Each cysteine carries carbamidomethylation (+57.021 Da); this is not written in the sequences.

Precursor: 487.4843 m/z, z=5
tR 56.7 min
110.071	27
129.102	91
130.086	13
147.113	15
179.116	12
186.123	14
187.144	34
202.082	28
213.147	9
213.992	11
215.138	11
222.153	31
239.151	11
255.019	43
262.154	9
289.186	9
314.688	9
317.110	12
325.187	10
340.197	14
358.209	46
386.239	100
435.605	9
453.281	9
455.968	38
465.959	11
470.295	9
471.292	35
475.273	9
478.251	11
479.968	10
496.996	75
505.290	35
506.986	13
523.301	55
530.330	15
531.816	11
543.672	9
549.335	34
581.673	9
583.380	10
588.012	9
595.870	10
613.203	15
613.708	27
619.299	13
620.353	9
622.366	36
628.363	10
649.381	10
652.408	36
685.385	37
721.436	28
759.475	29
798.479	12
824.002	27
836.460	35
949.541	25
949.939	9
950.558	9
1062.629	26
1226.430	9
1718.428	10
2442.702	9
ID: GKATISNDGATILKLLDVVHPAAK as its M+1 isotope
Match probability: 0.90
Modified residues: none | Calculated mass: 2431.3799 Da | From protein: T-complex protein 1 subunit eta (CCT7, Q99832) | Position in protein: 54-77 | Protein's organism: Homo sapiens | Observed mass: 2432.385 Da (M+1 peak)
Explained peaks: immonium H at 110.071; y1-H2O at 129.102; y1-NH3 at 130.086; y1 at 147.113; b2 at 186.123; internal TI-CO at 187.144; internal SN at 202.082; internal TI at 215.138; b3-H2O at 239.151; y5++ at 262.154; y3 at 289.186; internal SND at 317.110; b4-H2O at 340.197; b4 at 358.209; y4 at 386.239; b5-H2O at 453.281; internal KLLD at 470.295; b5 at 471.292; y9++ at 475.273; y5 at 523.301; y15+++ at 530.330; y10++ at 531.816; y16+++ at 549.335; y11++ at 595.870; y6 at 622.366; y12++ at 652.408; y7 at 721.436; y14++ at 759.475; y8 at 836.460; y9 at 949.541; y10 at 1062.629

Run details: The origin of the sample is Homo sapiens. Cleavage enzyme: trypsin. Fragmentation was carried out by HCD.